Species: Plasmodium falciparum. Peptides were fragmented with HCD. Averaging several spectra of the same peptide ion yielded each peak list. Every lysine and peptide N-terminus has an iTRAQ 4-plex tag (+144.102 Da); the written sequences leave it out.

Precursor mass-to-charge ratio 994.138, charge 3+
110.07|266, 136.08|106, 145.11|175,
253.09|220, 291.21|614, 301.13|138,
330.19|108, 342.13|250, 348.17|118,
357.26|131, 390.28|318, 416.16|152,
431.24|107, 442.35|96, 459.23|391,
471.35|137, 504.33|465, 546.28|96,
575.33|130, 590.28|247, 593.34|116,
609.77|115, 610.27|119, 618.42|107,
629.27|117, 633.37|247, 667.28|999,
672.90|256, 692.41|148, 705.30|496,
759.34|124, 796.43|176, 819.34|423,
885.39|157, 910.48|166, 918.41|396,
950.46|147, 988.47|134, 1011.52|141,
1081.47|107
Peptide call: ANEMDNVYHDIAHDSLTNYENVK
Conf.: secure, 99%
Lower-ranked matches: n/a
Mods: only the fixed ones
Formula: C122[13C]6H194N34[15N]2O44S
Theoretical neutral mass: 2979.3912 Da
Matched intensity: 81%
Backbone bonds with an ion: 18 of 22
Stretches of unproven order: A1-N2, I11-A12, H13-D14, S15-L16
Marked peaks:
  110.07 immonium H
  136.08 immonium Y
  145.11 whole tag
  253.09 HD internal
  291.21 y1
  301.13 YH internal
  330.19 b2
  390.28 y2
  416.16 YHD internal
  431.24 a3
  459.23 b3
  504.33 y3
  590.28 b4
  609.77 b9²⁺
  610.27 b9²⁺+i
  633.37 y4
  667.28 b10²⁺
  705.30 b5
  759.34 b12²⁺
  796.43 y5
  819.34 b6
  885.39 b14²⁺
  910.48 y6
  918.41 b7
  950.46 y15²⁺
  988.47 precursor-NH3³⁺
  1011.52 y7
  1081.47 b8